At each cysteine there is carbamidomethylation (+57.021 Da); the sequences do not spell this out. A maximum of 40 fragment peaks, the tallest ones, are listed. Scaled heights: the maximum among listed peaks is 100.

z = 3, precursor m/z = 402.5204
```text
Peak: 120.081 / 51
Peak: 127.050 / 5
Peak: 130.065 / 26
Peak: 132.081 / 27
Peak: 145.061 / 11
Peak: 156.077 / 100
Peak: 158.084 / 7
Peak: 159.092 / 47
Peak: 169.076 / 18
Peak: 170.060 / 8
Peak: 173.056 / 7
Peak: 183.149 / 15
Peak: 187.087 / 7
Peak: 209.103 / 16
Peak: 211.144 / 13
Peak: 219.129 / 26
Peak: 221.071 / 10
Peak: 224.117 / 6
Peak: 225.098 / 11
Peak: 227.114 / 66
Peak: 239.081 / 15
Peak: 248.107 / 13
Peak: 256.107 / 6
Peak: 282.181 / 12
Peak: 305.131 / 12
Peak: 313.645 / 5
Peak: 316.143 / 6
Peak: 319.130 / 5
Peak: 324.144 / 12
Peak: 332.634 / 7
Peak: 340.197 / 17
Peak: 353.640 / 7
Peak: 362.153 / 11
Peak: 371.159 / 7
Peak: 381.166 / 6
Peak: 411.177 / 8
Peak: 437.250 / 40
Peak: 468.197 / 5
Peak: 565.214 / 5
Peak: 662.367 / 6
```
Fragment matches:
145.06 → a2+
156.08 → y1+
159.09 → imm(W)
173.06 → b2+
183.15 → int PI-CO
209.10 → y2-H2O+
211.14 → int PI
219.13 → y4++
225.10 → int HS
227.11 → y2+
282.18 → int PIA
324.14 → int WH
340.20 → y3+
381.17 → int GWH
411.18 → int WHS
437.25 → y4+
468.20 → int GWHS
565.21 → b5-H2O+
First choice: DGWHSWPIAH
How sure: almost certain, 99%
PTMs: none
Elemental formula: C57H72N16O14
Explained intensity: 61%
Backbone bonds with an ion: 5 of 9
Organism: Homo sapiens
Termini: one end was not made by the enzyme
Residues whose order the peaks leave open: D1-G2, W3-W6

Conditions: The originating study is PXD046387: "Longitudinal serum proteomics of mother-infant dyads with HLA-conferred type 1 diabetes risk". Origin (species): Homo sapiens. Sample details: material: cord blood serum; clinical group: HLA-conferred type 1 diabetes risk; time: birth. Enzymatic digestion was performed using trypsin. MS2 spectra: HCD, acquired on Q Exactive HF.